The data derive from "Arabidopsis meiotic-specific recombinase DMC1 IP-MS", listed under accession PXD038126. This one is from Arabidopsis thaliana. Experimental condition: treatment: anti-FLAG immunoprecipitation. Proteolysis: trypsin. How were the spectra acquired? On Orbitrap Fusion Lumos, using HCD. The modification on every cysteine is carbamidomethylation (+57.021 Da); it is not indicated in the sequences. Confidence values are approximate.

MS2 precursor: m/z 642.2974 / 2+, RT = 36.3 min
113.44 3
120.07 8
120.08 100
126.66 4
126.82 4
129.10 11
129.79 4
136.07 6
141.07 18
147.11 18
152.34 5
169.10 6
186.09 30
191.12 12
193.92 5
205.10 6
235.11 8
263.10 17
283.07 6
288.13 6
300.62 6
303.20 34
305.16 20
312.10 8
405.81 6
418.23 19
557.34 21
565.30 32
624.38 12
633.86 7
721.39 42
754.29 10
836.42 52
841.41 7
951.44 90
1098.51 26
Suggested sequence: GGAFDDGVFDGVK - near certain
Modifications: none
Chemical formula: C57H82N14O20
Calculated mass: 1282.5830 Da
Neutral mass: 1282.580 Da
Stretches of unproven order: G1-A3, G7-V8, G11-V12
Ions assigned: 147.11 is y1, 303.20 is y3, 418.23 is y4, 565.30 is y5, 721.39 is y7, 836.42 is y8, 951.44 is y9, 1098.51 is y10, 186.09 is b3, 129.10 is y1-H2O, 235.11 is internal FD-CO, 263.10 is internal FD, 120.08 is immonium F